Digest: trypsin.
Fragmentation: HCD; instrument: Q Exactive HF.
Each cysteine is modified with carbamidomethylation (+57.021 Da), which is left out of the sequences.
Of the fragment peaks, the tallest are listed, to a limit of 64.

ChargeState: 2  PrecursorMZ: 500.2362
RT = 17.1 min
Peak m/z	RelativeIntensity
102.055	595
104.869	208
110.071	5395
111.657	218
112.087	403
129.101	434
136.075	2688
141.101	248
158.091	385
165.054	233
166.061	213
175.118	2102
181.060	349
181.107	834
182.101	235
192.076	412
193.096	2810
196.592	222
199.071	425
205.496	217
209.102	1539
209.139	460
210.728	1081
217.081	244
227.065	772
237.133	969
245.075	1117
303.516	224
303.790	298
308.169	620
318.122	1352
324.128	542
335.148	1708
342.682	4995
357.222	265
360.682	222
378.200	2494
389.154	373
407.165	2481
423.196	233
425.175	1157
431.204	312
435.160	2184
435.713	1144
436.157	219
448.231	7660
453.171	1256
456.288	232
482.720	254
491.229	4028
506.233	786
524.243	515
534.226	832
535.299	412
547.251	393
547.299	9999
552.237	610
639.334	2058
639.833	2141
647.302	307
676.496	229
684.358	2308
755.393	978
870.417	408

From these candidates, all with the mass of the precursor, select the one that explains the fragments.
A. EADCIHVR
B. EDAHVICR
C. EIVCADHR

B, EDAHVICR.

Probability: 99%
Matched peaks: a1 at 102.055, Imm-H at 110.071, Imm-R-17 at 112.087, y1-17 at 158.091, y1 at 175.118, int. AH-28 at 181.107, int. AH at 209.102, int. HV-28 at 209.139, a2 at 217.081, b2-18 at 227.065, int. HV at 237.133, b2 at 245.075, int. AHV at 308.169, y2-17 at 318.122, int. DAH at 324.128, y2 at 335.148, y5^2+ at 342.682, y6^2+ at 378.200, int. DAHV at 423.196, a4 at 425.175, y3-17 at 431.204, b4-18 at 435.160, y7^2+ at 435.713, y3 at 448.231, b4 at 453.171, prec-18^2+ at 491.229, a5 at 524.243, b5-18 at 534.226, y4 at 547.299, b5 at 552.237, y5 at 684.358, y6 at 755.393, y7 at 870.417